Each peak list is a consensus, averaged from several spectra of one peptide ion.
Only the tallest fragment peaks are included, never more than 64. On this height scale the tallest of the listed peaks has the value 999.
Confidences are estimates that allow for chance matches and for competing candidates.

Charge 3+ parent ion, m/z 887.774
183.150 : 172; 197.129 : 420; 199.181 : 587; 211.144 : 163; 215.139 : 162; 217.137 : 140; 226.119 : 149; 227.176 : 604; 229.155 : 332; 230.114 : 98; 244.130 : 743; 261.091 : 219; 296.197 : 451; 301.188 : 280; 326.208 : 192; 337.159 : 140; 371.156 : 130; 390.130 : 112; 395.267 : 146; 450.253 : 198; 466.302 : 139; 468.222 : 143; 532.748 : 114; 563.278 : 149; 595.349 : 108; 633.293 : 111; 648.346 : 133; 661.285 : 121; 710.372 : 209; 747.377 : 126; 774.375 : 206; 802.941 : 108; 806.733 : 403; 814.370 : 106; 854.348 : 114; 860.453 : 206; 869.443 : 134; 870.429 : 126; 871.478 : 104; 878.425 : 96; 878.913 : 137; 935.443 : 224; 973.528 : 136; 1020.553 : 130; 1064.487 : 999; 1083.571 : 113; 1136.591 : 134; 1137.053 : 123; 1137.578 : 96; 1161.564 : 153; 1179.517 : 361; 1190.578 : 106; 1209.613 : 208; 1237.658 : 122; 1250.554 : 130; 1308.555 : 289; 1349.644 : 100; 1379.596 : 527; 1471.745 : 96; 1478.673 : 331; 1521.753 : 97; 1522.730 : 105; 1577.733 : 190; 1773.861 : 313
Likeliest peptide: KDPPFDTEFIYATYILERAEDK
Confidence: 90%
Modified residues: none; Formula: C123H181N27O39; Theoretical neutral mass: 2660.3010 Da; Stretches of unproven order: K1-D2, P4-I10, Y11-A12, E17-K22
Fragment ions:
747.377,y6
860.453,y7
973.528,y8
1136.591,y9
1237.658,y10
1471.745,y12
774.375,y19(3+)
1209.613,y20(2+)
806.733,y20(3+)
244.130,b2
1190.578,b10
226.119,b2-H2O
1137.578,y9 M+1

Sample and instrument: The biological source of the sample is Escherichia coli. Acquired with HCD fragmentation.